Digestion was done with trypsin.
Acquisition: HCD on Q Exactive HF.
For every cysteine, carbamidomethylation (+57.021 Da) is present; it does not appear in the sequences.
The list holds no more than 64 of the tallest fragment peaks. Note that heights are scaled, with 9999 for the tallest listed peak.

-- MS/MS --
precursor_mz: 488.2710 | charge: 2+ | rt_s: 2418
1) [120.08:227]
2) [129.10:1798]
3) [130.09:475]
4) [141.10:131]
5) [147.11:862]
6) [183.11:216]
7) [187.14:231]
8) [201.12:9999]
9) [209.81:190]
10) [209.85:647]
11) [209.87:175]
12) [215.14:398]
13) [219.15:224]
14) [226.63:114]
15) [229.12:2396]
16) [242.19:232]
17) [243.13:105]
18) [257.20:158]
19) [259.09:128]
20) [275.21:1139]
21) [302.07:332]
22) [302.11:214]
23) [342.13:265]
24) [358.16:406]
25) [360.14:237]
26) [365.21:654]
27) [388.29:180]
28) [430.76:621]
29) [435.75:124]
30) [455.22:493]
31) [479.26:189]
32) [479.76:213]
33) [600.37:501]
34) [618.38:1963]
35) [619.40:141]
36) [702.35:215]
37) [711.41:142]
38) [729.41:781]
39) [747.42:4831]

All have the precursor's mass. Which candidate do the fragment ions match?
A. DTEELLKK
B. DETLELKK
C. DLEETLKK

C, namely DLEETLKK.

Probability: 99%
Annotated peaks:
| m/z | ion |
|---|---|
| 129.10 | y1-H2O |
| 130.09 | y1-NH3 |
| 147.11 | y1 |
| 187.14 | internal-TL-CO |
| 201.12 | a2 |
| 215.14 | internal-TL |
| 229.12 | b2 |
| 242.19 | internal-LK |
| 243.13 | internal-LE |
| 257.20 | y2-H2O |
| 259.09 | internal-EE |
| 275.21 | y2 |
| 342.13 | internal-EET-H2O |
| 358.16 | b3 |
| 360.14 | internal-EET |
| 365.21 | y6-H2O^2 |
| 388.29 | y3 |
| 430.76 | y7^2 |
| 479.26 | precursor-H2O^2 |
| 479.76 | precursor-NH3^2 |
| 600.37 | y5-H2O |
| 618.38 | y5 |
| 729.41 | y6-H2O |
| 747.42 | y6 |